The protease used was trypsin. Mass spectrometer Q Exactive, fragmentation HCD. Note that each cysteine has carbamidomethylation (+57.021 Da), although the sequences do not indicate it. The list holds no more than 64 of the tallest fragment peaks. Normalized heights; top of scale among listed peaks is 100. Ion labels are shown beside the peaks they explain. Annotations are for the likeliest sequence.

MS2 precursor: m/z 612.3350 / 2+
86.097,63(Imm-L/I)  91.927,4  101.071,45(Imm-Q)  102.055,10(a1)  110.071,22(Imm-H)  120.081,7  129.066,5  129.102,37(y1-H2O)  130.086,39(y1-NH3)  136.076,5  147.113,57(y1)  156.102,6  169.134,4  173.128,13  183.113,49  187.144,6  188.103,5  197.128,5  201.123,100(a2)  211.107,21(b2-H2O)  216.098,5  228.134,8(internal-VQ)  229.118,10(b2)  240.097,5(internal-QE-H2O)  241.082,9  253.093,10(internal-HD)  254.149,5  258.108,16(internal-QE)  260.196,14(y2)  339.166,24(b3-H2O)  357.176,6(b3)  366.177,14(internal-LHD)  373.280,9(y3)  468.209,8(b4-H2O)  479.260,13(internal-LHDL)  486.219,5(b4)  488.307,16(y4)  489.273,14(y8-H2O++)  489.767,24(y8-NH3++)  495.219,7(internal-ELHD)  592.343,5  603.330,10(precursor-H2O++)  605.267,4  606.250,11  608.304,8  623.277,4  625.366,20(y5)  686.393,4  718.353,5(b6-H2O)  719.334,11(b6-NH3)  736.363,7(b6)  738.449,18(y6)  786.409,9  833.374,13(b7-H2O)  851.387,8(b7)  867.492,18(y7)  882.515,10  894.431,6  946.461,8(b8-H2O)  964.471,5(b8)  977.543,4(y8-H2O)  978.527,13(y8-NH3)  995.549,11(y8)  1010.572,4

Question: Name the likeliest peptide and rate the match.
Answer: EVQELHDLIK
Certainty: near certain

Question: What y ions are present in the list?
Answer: y1, y2, y3, y4, y5, y6, y7 and y8.

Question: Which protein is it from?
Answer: Large ribosomal subunit protein uL10 (rpl10, O27717, Methanothermobacter thermautotrophicus), residues 11 to 20.

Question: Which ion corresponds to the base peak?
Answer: You are looking at a2 at m/z 201.123, which corresponds to the first 2 residues (EV), charge 1+, minus CO.